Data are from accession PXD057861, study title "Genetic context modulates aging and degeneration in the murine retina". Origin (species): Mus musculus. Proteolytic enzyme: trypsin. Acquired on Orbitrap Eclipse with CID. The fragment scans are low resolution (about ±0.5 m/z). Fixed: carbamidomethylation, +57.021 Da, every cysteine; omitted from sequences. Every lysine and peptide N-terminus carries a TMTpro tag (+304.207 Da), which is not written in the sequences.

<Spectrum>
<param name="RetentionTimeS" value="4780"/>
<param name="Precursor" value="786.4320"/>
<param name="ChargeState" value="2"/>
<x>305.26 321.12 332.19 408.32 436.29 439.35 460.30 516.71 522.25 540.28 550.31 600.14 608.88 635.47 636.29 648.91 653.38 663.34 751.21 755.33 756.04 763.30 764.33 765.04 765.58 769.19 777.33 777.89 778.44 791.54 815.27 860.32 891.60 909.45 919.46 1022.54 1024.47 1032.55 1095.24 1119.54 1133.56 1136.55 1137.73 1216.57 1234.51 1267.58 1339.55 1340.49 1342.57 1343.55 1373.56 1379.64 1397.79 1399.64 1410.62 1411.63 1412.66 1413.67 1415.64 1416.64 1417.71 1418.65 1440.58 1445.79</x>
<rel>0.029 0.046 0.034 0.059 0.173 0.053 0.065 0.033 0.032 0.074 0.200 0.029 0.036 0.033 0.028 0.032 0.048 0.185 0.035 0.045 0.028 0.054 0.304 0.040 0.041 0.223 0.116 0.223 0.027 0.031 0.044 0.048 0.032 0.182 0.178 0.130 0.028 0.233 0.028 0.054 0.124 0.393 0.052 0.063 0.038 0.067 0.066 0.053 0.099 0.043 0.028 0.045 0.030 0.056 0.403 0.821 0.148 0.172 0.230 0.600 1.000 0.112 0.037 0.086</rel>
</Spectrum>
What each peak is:
- 321.12: y2-NH3
- 408.32: a1
- 436.29: b1
- 439.35: y3
- 540.28: y4
- 550.31: b2
- 653.38: y5
- 663.34: b3
- 764.33: y6-NH3
- 777.33: precursor-H2O^2
- 791.54: b4
- 909.45: y7
- 919.46: b5
- 1022.54: y8
- 1032.55: b6
- 1119.54: y9-NH3
- 1133.56: b7
- 1136.55: y9
- 1137.73: y9+i
- 1216.57: b8-H2O
- 1234.51: b8
- 1379.64: b9-H2O
- 1397.79: b9
Ranking: {"MNIQQLTTYR": 0.99}
Modified residues: only the fixed ones | Chemical formula: C62[13C]7H115N17[15N]2O20S | Error: +2.1 ppm | Explained intensity: 35% | Bond coverage: 9 of 9 | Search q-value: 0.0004 | Species: Mus musculus | Specificity: one end was not made by the enzyme